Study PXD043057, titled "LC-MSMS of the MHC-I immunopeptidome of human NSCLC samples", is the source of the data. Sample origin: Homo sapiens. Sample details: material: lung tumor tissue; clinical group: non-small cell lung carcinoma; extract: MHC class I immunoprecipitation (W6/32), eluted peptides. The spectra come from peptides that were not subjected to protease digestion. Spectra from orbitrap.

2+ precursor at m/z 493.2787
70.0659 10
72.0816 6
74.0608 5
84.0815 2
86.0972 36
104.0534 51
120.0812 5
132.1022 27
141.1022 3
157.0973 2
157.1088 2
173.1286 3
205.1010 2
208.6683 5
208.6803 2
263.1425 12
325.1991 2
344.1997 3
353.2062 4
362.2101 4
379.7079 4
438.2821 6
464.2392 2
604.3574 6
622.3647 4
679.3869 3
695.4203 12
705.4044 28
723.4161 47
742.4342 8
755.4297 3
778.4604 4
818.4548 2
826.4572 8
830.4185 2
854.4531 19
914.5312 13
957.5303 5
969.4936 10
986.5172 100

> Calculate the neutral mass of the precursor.
984.543 Da, calculated as (m/z − 1.00728) × 2.

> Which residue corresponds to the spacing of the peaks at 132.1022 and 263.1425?
The gap is 131.0403, which matches methionine (M), residue mass 131.0405.

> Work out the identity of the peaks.
132.1022 y1
263.1425 y2
325.1991 b3
438.2821 b4
622.3647 b6
723.4161 b7
362.2101 b7²⁺
854.4531 b8
604.3574 b6-H2O
705.4044 b7-H2O
353.2062 b7-H2O²⁺
141.1022 a2
695.4203 a7
826.4572 a8
70.0659 immonium P
74.0608 immonium T
86.0972 immonium L/I
104.0534 immonium M

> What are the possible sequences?
APRLPSTML - 99%

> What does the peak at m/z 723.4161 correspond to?
The annotation at m/z 723.4161 is b7, which stands for the first 7 residues (APRLPST), charge 1+.